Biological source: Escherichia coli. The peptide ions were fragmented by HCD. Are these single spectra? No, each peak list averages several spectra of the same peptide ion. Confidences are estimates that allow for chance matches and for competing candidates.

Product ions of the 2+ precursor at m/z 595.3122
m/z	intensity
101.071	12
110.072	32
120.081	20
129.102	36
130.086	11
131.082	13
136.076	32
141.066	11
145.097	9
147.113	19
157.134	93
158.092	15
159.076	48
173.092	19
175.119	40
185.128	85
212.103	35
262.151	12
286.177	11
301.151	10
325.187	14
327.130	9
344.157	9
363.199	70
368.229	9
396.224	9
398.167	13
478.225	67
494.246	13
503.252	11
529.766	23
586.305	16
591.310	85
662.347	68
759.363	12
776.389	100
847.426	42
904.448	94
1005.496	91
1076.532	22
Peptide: LATGANALDTSR (confident)
Mods: none
Elemental formula: C48H84N16O19
Intensity explained: 83%
Stretches of unproven order: none
Peak annotations:
776.389 → y7
904.448 → y9
157.134 → a2
1005.496 → y10
591.310 → y5
185.128 → b2
363.199 → y3
662.347 → y6
478.225 → y4
159.076 → TG internal
847.426 → y8
175.119 → y1
529.766 → y11-H2O++
1076.532 → y11
173.092 → AT internal
586.305 → precursor-H2O++
158.092 → y1-NH3
325.187 → b4-H2O
494.246 → y10-H2O++
131.082 → TG-CO internal
759.363 → y7-NH3
262.151 → y2
141.066 → TG-H2O internal
286.177 → b3
503.252 → y10++
301.151 → ATGA internal
396.224 → b5-H2O
145.097 → AT-CO internal
344.157 → TGAN internal